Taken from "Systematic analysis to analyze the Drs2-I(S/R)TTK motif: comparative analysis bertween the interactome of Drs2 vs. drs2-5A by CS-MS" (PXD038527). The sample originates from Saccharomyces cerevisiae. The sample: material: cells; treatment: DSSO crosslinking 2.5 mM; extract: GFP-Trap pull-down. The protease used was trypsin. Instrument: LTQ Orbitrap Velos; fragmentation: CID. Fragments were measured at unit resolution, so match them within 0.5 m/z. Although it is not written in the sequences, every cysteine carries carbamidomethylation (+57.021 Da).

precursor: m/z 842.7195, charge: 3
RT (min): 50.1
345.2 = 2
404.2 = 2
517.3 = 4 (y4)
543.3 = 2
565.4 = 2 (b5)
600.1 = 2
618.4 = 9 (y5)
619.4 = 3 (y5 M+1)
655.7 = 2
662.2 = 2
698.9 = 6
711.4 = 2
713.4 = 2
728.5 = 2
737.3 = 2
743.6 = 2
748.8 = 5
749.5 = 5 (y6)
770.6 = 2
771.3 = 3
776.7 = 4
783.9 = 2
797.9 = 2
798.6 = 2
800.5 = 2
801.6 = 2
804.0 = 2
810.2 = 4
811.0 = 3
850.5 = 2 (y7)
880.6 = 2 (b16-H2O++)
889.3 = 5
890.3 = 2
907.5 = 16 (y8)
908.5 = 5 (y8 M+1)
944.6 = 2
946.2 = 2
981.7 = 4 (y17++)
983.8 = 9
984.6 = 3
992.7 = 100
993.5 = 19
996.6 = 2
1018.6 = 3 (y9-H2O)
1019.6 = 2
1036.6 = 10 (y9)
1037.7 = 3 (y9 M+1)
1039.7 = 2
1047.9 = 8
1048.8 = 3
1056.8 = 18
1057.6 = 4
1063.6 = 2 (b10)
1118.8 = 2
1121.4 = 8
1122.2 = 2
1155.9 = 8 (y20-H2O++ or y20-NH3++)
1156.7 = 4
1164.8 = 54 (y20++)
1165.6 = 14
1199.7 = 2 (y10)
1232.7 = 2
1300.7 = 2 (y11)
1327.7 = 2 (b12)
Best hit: VVSEQPNSSLYTYEGTMTLNDR with a sodium ion in place of a proton (+21.982 Da) (unlocalised) 0.90
Protein: Phospholipid-transporting ATPase DRS2 (DRS2, P39524) | Protein's organism: Saccharomyces cerevisiae | Precursor neutral mass: 2525.137 Da